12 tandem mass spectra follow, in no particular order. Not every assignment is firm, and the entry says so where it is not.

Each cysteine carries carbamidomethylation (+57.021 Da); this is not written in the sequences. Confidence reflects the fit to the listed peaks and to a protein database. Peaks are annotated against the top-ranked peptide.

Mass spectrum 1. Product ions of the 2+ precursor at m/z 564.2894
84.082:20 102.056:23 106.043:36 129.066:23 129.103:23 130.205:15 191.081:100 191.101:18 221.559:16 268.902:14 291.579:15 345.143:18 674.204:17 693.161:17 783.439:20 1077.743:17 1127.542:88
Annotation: [(783.439, "y(7)+"), (129.066, "b(2)+"), (345.143, "b(4)+"), (129.103, "y(1)-H2O+"), (84.082, "immonium K-NH3"), (102.056, "immonium E")]
Top candidate: AGESPGKPEQK
Estimated confidence: 60%
Next best: -

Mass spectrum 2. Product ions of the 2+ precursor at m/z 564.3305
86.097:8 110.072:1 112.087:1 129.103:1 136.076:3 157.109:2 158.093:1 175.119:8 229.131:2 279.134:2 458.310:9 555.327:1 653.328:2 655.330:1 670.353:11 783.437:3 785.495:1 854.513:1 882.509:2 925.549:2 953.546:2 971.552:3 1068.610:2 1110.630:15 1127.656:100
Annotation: [(175.119, "y(1)+"), (458.310, "y(4)+"), (785.495, "y(7)+"), (971.552, "y(9)+"), (555.327, "b(5)+"), (670.353, "b(6)+"), (783.437, "b(7)+"), (882.509, "b(8)+"), (953.546, "b(9)+"), (157.109, "y(1)-H2O+"), (158.093, "y(1)-NH3+"), (229.131, "y(2)-NH3+"), (653.328, "b(6)-NH3+"), (854.513, "a(8)+"), (925.549, "a(9)+"), (1127.656, "precursor+"), (86.097, "immonium L/I"), (112.087, "immonium R-NH3")]
Top candidate: RGEVLDLVAR
Estimated confidence: 99%
Next best: -
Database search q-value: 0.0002
Protein: Alanine dehydrogenase (SRIMR7_37745, A0ABY3ZEW4)

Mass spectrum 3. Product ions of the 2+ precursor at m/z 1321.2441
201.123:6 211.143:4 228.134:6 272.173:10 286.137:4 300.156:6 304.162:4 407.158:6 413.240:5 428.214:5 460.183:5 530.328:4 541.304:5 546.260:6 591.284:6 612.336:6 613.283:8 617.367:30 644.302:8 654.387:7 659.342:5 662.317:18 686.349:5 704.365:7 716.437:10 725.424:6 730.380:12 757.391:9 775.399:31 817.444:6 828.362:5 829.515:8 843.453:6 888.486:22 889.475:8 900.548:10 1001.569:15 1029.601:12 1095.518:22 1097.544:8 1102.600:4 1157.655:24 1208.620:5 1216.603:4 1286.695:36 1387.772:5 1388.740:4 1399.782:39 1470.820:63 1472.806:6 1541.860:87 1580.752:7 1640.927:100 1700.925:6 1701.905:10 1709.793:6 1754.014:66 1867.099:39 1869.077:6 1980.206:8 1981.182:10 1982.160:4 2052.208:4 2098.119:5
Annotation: [(304.162, "y(2)+"), (530.328, "y(4)+"), (617.367, "y(5)+"), (716.437, "y(6)+"), (829.515, "y(7)+"), (900.548, "y(8)+"), (1029.601, "y(9)+"), (1157.655, "y(10)+"), (1286.695, "y(11)+"), (1399.782, "y(12)+"), (1470.820, "y(13)+"), (1541.860, "y(14)+"), (1640.927, "y(15)+"), (1754.014, "y(16)+"), (1867.099, "y(17)+"), (1980.206, "y(18)+"), (591.284, "b(6)+"), (662.317, "b(7)+"), (775.399, "b(8)+"), (888.486, "b(9)+"), (1001.569, "b(10)+"), (460.183, "b(5)-H2O+"), (644.302, "b(7)-H2O+"), (757.391, "b(8)-H2O+"), (201.123, "int. SL"), (300.156, "int. ADL"), (407.158, "int. YGAD"), (413.240, "int. DLAL")]
Top candidate: AYGADLALLIVAALEQEALVSLIER
Estimated confidence: 98%
Next best: -
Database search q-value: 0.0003
Protein: Indole-3-glycerol phosphate synthase (trpC2, A0ABY3Z8V8)

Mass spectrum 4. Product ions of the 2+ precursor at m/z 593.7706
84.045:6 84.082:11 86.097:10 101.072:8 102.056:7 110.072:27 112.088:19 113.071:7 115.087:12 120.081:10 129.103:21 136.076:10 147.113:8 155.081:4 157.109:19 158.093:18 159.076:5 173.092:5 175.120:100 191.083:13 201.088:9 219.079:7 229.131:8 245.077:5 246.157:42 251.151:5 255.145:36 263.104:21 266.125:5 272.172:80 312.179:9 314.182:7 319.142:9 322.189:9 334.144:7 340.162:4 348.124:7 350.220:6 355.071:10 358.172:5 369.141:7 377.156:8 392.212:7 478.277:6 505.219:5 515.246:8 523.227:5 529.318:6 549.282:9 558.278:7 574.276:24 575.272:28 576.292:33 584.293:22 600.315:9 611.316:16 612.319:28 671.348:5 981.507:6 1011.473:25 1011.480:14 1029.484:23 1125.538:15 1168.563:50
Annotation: [(175.120, "y(1)+"), (272.172, "y(2)+"), (600.315, "y(6)+"), (671.348, "y(7)+"), (201.088, "b(2)+"), (157.109, "y(1)-H2O+"), (158.093, "y(1)-NH3+"), (255.145, "y(2)-NH3+"), (369.141, "b(4)-H2O+"), (102.056, "a(1)+"), (173.092, "a(2)+"), (84.045, "immonium E-H2O"), (112.088, "immonium R-NH3")]
Top candidate: EAADEAAAADPR
Estimated confidence: 90%
Next best: -
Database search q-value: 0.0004
Protein: DUF5304 domain-containing protein (SRIMR7_30370, A0ABY3ZAA6)

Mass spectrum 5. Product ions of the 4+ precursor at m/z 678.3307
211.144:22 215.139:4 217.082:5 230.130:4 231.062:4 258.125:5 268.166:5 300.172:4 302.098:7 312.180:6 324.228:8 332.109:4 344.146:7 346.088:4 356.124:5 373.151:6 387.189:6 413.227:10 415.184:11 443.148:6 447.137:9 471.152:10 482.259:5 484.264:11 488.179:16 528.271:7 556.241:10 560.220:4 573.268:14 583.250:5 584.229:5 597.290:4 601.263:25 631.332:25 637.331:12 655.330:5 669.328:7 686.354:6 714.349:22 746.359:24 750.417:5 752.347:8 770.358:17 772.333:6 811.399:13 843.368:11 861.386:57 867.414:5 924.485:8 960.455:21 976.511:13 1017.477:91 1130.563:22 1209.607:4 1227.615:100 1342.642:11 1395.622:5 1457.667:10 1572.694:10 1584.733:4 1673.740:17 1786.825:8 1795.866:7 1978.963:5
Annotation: [(312.180, "y(2)+"), (413.227, "y(3)+"), (484.264, "y(4)+"), (631.332, "y(5)+"), (746.359, "y(6)+"), (861.386, "y(7)+"), (960.455, "y(8)+"), (1017.477, "y(9)+"), (1130.563, "y(10)+"), (1227.615, "y(11)+"), (1342.642, "y(12)+"), (1457.667, "y(13)+"), (1572.694, "y(14)+"), (1673.740, "y(15)+"), (1786.825, "y(16)+"), (258.125, "b(2)+"), (373.151, "b(3)+"), (488.179, "b(4)+"), (601.263, "b(5)+"), (714.349, "b(6)+"), (811.399, "b(7)+"), (924.485, "b(8)+"), (843.368, "y(7)-H2O+"), (1209.607, "y(11)-H2O+"), (1978.963, "y(18)-H2O+"), (583.250, "b(5)-H2O+"), (230.130, "a(2)+"), (573.268, "a(5)+"), (686.354, "a(6)+"), (211.144, "int. IP"), (215.139, "int. LT"), (217.082, "int. TD"), (231.062, "int. DD"), (268.166, "int. PLG"), (302.098, "int. ADD"), (324.228, "int. IIP"), (332.109, "int. TDD"), (344.146, "int. DDI"), (346.088, "int. DDD"), (415.184, "int. ADDI"), (447.137, "int. TDDD"), (482.259, "int. PLGVD"), (597.290, "int. PLGVDD"), (655.330, "int. PLLTDD")]
Top candidate: WADDIIPLLTDDDPLGVDDFATHR
Estimated confidence: 99%
Next best: -
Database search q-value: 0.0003
Protein: Formaldehyde dismutase (fdm1, A0ABY3YVS7)

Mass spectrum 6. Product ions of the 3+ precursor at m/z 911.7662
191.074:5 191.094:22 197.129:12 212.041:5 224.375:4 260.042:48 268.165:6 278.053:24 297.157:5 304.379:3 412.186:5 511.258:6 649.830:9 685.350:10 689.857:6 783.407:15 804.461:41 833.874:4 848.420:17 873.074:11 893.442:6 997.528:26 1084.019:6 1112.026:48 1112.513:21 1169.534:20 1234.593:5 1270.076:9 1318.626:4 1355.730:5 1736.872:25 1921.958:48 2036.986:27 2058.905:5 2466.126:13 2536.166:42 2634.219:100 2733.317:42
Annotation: [(997.528, "y(9)+"), (649.830, "y(12)++"), (685.350, "y(13)++"), (783.407, "y(15)++"), (1736.872, "y(17)+"), (1921.958, "y(19)+"), (2036.986, "y(20)+"), (1112.026, "y(22)++"), (1169.534, "y(23)++"), (2466.126, "y(24)+"), (2634.219, "y(26)+"), (197.129, "b(2)+"), (268.165, "b(3)+"), (511.258, "b(5)+"), (297.157, "int. PAQ"), (412.186, "int. PAQD")]
Top candidate: VPAQDGEDGQGNPVAATEPSAEQGRPR
Estimated confidence: 90%
Next best: -
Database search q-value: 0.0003
Protein: Secreted protein (SRIMR7_17240, A0ABY3Z0S1)

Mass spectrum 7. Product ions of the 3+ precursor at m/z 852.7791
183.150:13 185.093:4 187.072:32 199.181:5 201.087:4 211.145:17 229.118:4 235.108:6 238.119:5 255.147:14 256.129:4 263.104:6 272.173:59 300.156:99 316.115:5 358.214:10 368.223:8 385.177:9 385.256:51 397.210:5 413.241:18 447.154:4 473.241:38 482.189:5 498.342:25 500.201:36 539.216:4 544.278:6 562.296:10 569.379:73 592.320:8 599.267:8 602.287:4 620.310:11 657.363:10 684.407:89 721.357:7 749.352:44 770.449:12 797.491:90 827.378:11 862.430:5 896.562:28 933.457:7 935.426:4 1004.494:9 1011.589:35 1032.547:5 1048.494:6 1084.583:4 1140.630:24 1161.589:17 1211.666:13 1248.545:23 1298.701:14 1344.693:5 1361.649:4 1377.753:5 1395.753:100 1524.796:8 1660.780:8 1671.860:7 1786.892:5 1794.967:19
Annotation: [(272.173, "y(2)+"), (385.256, "y(3)+"), (498.342, "y(4)+"), (569.379, "y(5)+"), (684.407, "y(6)+"), (797.491, "y(7)+"), (896.562, "y(8)+"), (1011.589, "y(9)+"), (1140.630, "y(10)+"), (1211.666, "y(11)+"), (1298.701, "y(12)+"), (1395.753, "y(13)+"), (1524.796, "y(14)+"), (1671.860, "y(15)+"), (1786.892, "y(16)+"), (187.072, "b(2)+"), (300.156, "b(3)+"), (413.241, "b(4)+"), (770.449, "b(7)+"), (1032.547, "b(9)+"), (1161.589, "b(10)+"), (1660.780, "b(15)+"), (255.147, "y(2)-NH3+"), (1377.753, "y(13)-H2O+"), (183.150, "int. LP-CO"), (185.093, "int. PS"), (201.087, "int. AE"), (211.145, "int. LP"), (229.118, "int. LD"), (235.108, "int. FD-CO"), (238.119, "int. PSA-H2O"), (256.129, "int. PSA"), (263.104, "int. FD"), (316.115, "int. AED"), (358.214, "int. PLF"), (473.241, "int. PLFD"), (500.201, "int. PSAED"), (539.216, "int. FDFE"), (599.267, "int. PSAEDV"), (620.310, "int. PLFDF"), (749.352, "int. PLFDFE")]
Top candidate: GEILPLFDFEPSAEDVLDALLPR
Estimated confidence: 99%
Next best: -
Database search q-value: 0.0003
Protein: ATP synthase gamma chain (atpG, A0ABY3YY62)

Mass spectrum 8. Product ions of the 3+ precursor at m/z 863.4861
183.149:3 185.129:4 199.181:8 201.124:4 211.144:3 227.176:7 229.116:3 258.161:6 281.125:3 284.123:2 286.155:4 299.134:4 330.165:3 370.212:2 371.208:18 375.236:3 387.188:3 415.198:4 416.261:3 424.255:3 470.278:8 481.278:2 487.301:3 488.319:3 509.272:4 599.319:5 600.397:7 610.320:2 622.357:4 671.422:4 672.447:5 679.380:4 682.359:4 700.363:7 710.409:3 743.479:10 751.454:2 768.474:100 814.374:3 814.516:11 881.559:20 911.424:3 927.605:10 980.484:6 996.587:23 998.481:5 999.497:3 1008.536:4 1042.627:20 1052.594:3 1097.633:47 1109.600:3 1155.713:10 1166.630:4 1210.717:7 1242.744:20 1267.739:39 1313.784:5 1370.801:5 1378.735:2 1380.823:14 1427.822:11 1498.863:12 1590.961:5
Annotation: [(416.261, "y(4)+"), (487.301, "y(5)+"), (671.422, "y(7)+"), (768.474, "y(8)+"), (881.559, "y(9)+"), (996.587, "y(10)+"), (1097.633, "y(11)+"), (1210.717, "y(12)+"), (1267.739, "y(13)+"), (1380.823, "y(14)+"), (1590.961, "y(16)+"), (185.129, "b(2)+"), (371.208, "b(3)+"), (470.278, "b(4)+"), (599.319, "b(5)+"), (700.363, "b(6)+"), (1378.735, "b(13)+"), (751.454, "y(8)-NH3+"), (682.359, "b(6)-H2O+"), (980.484, "b(9)-H2O+"), (183.149, "int. PL-CO"), (199.181, "int. LL-CO"), (211.144, "int. PL"), (227.176, "int. LL"), (258.161, "int. WV-CO"), (281.125, "int. PSN-H2O"), (286.155, "int. WV"), (299.134, "int. PSN"), (330.165, "int. VET"), (387.188, "int. GITD"), (415.198, "int. WVE"), (424.255, "int. PALAA"), (509.272, "int. PSNPL"), (622.357, "int. PSNPLL")]
Top candidate: AIWVETPSNPLLGITDIPALAAVAR
Estimated confidence: 99%
Next best: -
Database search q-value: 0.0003
Protein: Cystathionine gamma-synthase (metB1, A0ABY3YZB0)

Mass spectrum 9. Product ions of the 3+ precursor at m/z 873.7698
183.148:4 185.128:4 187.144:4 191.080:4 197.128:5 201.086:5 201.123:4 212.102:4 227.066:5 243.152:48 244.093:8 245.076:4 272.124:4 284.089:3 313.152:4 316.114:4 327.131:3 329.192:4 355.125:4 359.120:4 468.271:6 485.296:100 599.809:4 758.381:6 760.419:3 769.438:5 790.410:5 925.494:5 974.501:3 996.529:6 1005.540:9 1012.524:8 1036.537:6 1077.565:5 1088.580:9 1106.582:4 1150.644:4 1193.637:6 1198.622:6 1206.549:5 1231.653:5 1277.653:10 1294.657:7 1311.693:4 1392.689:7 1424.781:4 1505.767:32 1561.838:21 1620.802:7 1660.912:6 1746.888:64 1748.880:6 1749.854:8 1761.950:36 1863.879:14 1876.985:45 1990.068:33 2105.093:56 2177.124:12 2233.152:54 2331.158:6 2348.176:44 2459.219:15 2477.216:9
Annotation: [(485.296, "y(4)+"), (243.152, "y(4)++"), (1012.524, "y(10)+"), (1198.622, "y(11)+"), (599.809, "y(11)++"), (1311.693, "y(12)+"), (1424.781, "y(13)+"), (1561.838, "y(14)+"), (1660.912, "y(15)+"), (1761.950, "y(16)+"), (1876.985, "y(17)+"), (1990.068, "y(18)+"), (2105.093, "y(19)+"), (1088.580, "y(20)++"), (2233.152, "y(21)+"), (2348.176, "y(22)+"), (2477.216, "y(23)+"), (272.124, "b(3)+"), (1749.854, "b(17)+"), (468.271, "y(4)-NH3+"), (1294.657, "y(12)-NH3+"), (2331.158, "y(22)-NH3+"), (2459.219, "y(23)-H2O+"), (201.086, "int. AE"), (201.123, "int. TV"), (227.066, "int. ED-H2O"), (244.093, "int. DGA"), (245.076, "int. ED"), (316.114, "int. AED"), (359.120, "int. DGAD")]
Top candidate: AAEDGADLDTVHLLWAAAQADPGRR
Estimated confidence: 99%
Next best: -
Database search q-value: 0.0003
Protein: ATP-dependent Clp protease ATP-binding subunit ClpC (clpC1, A0ABY3YVF4)

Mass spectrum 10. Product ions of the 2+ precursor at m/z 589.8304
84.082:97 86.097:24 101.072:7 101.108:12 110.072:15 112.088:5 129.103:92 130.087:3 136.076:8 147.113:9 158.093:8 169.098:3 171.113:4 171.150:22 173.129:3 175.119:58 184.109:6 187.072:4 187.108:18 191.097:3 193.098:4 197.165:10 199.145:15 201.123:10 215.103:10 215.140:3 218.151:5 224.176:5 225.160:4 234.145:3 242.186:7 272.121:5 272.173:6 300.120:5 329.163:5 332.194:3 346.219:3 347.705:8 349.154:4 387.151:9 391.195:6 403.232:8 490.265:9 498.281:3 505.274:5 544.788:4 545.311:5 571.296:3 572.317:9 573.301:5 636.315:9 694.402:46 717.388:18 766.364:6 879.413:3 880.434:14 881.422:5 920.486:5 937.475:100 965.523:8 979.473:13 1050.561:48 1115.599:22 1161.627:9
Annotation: [(175.119, "y(1)+"), (391.195, "y(3)+"), (490.265, "y(4)+"), (717.388, "y(6)+"), (937.475, "y(8)+"), (1050.561, "y(9)+"), (242.186, "b(2)+"), (158.093, "y(1)-NH3+"), (224.176, "b(2)-H2O+"), (225.160, "b(2)-NH3+"), (572.317, "b(5)-H2O+"), (573.301, "b(5)-NH3+"), (101.108, "a(1)+"), (349.154, "int. GYQ"), (84.082, "immonium K-NH3"), (86.097, "immonium L/I"), (101.072, "immonium Q"), (112.088, "immonium R-NH3"), (136.076, "immonium Y")]
Top candidate: KLGYQVVTDR
Estimated confidence: 99%
Next best: -
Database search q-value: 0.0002
Protein: Alkaline phosphatase (phoA2, A0ABY3Z2N8)

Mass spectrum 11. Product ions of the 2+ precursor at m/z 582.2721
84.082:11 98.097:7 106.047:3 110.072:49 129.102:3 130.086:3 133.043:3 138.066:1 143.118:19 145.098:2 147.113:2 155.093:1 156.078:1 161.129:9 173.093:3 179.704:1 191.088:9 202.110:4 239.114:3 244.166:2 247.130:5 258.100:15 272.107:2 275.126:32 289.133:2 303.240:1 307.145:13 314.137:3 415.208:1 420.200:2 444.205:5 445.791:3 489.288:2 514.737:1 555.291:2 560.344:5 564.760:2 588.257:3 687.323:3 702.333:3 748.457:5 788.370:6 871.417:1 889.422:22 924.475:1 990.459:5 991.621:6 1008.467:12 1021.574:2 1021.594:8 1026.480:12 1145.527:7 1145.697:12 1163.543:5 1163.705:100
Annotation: [(147.113, "y(1)+"), (307.145, "y(2)+"), (444.205, "y(3)+"), (588.257, "y(5)+"), (687.323, "y(6)+"), (788.370, "y(7)+"), (889.422, "y(8)+"), (1026.480, "y(9)+"), (275.126, "b(2)+"), (129.102, "y(1)-H2O+"), (130.086, "y(1)-NH3+"), (289.133, "y(2)-H2O+"), (871.417, "y(8)-H2O+"), (1008.467, "y(9)-H2O+"), (702.333, "b(7)-H2O+"), (420.200, "b(8)-H2O++"), (247.130, "a(2)+"), (1163.543, "precursor+"), (84.082, "immonium K-NH3"), (110.072, "immonium H"), (133.043, "immonium C(cam)")]
Top candidate: HHTTVGSHCK
Estimated confidence: 99%
Next best: -
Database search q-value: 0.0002
Protein: Bifunctional protein GlmU (glmU, A0ABY3ZA39)

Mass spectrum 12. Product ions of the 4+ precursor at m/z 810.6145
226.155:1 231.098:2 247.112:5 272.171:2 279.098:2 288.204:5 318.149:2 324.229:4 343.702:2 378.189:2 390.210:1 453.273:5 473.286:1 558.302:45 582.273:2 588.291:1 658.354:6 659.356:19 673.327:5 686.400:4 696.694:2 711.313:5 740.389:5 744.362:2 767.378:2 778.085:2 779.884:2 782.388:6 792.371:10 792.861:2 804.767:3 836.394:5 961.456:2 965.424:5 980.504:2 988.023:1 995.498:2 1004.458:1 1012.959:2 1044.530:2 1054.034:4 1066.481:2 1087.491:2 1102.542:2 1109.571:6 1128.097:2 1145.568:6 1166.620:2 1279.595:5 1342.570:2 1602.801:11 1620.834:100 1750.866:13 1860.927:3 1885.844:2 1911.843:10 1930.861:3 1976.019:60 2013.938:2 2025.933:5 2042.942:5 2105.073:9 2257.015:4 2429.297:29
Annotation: [(390.210, "y(3)+"), (558.302, "y(5)+"), (673.327, "y(6)+"), (836.394, "y(7)+"), (965.424, "y(8)+"), (1066.481, "y(9)+"), (961.456, "b(9)+"), (2042.942, "b(19)+"), (1087.491, "b(20)++"), (1911.843, "b(18)-H2O+"), (2025.933, "b(19)-NH3+"), (1012.959, "b(19)-H2O++"), (2257.015, "b(21)-H2O+")]
Top candidate: KAGHTTTYTECPTDHAGTIMTEYDPATNR
Estimated confidence: 90%
Next best: -
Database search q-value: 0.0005
Protein: Hydrolase (SRIMR7_24370, A0ABY3Z566)

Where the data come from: The sample material stems from Streptomyces rimosus subsp. rimosus. Protein digestion was performed with trypsin. The spectra were recorded on Q Exactive HF. Fragments with a clear isotope pattern were recalculated as singly charged ions.